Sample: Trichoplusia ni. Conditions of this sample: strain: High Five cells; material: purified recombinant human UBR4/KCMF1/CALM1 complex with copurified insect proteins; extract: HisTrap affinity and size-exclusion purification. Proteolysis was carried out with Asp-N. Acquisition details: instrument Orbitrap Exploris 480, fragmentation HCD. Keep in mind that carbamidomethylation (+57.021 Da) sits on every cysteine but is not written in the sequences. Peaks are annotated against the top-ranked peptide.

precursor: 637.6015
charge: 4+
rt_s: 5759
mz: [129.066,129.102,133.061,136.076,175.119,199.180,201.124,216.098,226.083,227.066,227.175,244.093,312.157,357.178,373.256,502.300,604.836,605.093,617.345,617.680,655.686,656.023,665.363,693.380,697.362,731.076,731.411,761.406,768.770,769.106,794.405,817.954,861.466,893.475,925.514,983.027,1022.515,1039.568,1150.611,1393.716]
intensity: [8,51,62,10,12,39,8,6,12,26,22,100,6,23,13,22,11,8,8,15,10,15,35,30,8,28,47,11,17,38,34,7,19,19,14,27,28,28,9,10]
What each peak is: 175.119 is y1, 373.256 is y3, 502.300 is y4, 665.363 is y5, 794.405 is y6, 893.475 is y7, 1022.515 is y8, 1150.611 is y9, 1393.716 is y11, 697.362 is y11(2+), 761.406 is y12(2+), 817.954 is y13(2+), 861.466 is y14(2+), 925.514 is y15(2+), 617.345 is y15(3+), 983.027 is y16(2+), 655.686 is y16(3+), 1039.568 is y17(2+), 693.380 is y17(3+), 731.076 is y18(3+), 768.770 is y19(3+), 244.093 is b2, 357.178 is b3, 226.083 is b2-H2O, 227.066 is b2-NH3, 216.098 is a2, 199.180 is internal LI-CO, 201.124 is internal SL, 227.175 is internal LI, 136.076 is imm(Y), 617.680 is y15(3+)+i, 656.023 is y16(3+)+i, 731.411 is y18(3+)+i, 769.106 is y19(3+)+i
Candidate: DQLIIDKSLKGWKEVEYEVVR
Match confidence: 0.99
Modifications: none; Calculated monoisotopic mass: 2546.3744 Da; Precursor error: +1.0 ppm; Share of listed intensity explained: 84%; Bonds covered: 17 of 20; Neutral mass: 2546.377 Da; Stretches of unproven order: D1-Q2, G11-W12